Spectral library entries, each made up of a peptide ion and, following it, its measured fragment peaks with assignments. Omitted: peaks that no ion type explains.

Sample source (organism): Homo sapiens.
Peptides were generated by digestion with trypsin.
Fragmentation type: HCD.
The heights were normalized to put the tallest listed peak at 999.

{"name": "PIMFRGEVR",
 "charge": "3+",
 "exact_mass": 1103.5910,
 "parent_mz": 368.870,
 "mz": [112.088, 120.082, 158.094, 175.121, 183.151, 211.146, 217.139, 245.133, 257.163, 274.190, 300.169, 308.682, 373.704, 382.218, 403.234, 435.222, 439.227, 447.738, 460.255, 490.248, 495.276, 495.769, 504.281, 599.334, 746.401, 877.437],
 "i": [40, 128, 40, 209, 410, 56, 86, 20, 13, 464, 16, 11, 37, 121, 13, 17, 55, 999, 102, 16, 35, 19, 998, 69, 160, 115],
 "annotation": ["immonium R-NH3", "immonium F", "y1-NH3", "y1", "a2", "b2", "IM-CO internal", "IM internal", "y2-NH3", "y2", "y5-NH3^2+", "y5^2+", "y6-NH3^2+", "y6^2+", "y3", "MFR internal", "y7-NH3^2+", "y7^2+", "y4", "FRGE internal", "y8-H2O^2+", "y8-NH3^2+", "y8^2+", "y5-NH3", "y6-NH3", "y7-NH3"]}
Posterior probability: 0.90

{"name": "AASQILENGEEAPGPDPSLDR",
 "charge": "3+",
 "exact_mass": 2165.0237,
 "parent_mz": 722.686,
 "mz": [115.087, 127.087, 143.082, 155.082, 159.077, 172.072, 175.120, 185.093, 187.072, 213.088, 216.099, 230.115, 243.135, 259.093, 270.109, 273.121, 290.146, 294.163, 301.115, 316.116, 329.184, 340.163, 358.173, 367.162, 400.202, 428.713, 430.158, 443.265, 453.249, 454.233, 471.257, 477.240, 490.263, 512.759, 566.332, 569.305, 570.294, 584.342, 587.317, 695.375, 702.343, 713.388, 799.397, 810.399, 827.426, 839.395, 856.418, 884.448, 953.472, 996.468, 1013.497, 1024.504, 1124.522, 1125.515, 1142.535, 1153.552, 1213.576],
 "i": [17, 26, 36, 84, 15, 18, 90, 31, 28, 60, 58, 16, 14, 21, 33, 15, 15, 51, 34, 19, 23, 49, 80, 246, 127, 30, 46, 51, 31, 38, 130, 635, 30, 75, 34, 18, 20, 69, 999, 29, 47, 48, 175, 20, 26, 21, 241, 26, 759, 33, 49, 56, 17, 27, 48, 22, 27],
 "annotation": ["a2", "PG-CO internal", "b2", "PG internal", "AS internal", "NG internal", "y1", "PS internal", "GE internal", "PD internal", "SQ internal", "b3", "LE internal", "EE internal", "GPD internal", "y2-NH3", "y2", "y5^2+", "ENG internal", "GEE internal", "SQI internal", "b4-H2O", "b4", "PGPD internal", "y7^2+", "y8^2+", "ENGE internal", "a5", "b5-H2O", "b5-NH3", "b5", "y9^2+", "y4", "y10^2+", "b6-H2O", "y5-H2O", "y5-NH3", "b6", "y5", "b7-H2O", "y6", "b7", "y7", "b8-NH3", "b8", "y8-NH3", "y8", "b9", "y9", "b10-NH3", "b10", "y10", "b11-H2O", "b11-NH3", "b11", "y11", "b12"]}
Posterior probability: 0.99

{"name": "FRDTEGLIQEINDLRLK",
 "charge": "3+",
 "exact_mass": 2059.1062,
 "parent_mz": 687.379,
 "mz": [101.070, 102.054, 242.149, 258.108, 529.377, 644.410, 706.307, 758.448, 791.404, 819.393, 871.529, 904.488, 932.477, 1000.567, 1060.546, 1111.619, 1128.644, 1189.596],
 "i": [150, 83, 48, 44, 217, 84, 288, 403, 129, 999, 291, 169, 495, 536, 104, 173, 295, 182],
 "annotation": ["immonium Q", "immonium E", "IQ internal", "QE internal", "y4", "y5", "b6", "y6", "a7", "b7", "y7", "a8", "b8", "y8", "b9", "y9-NH3", "y9", "b10"]}
Posterior probability: 0.99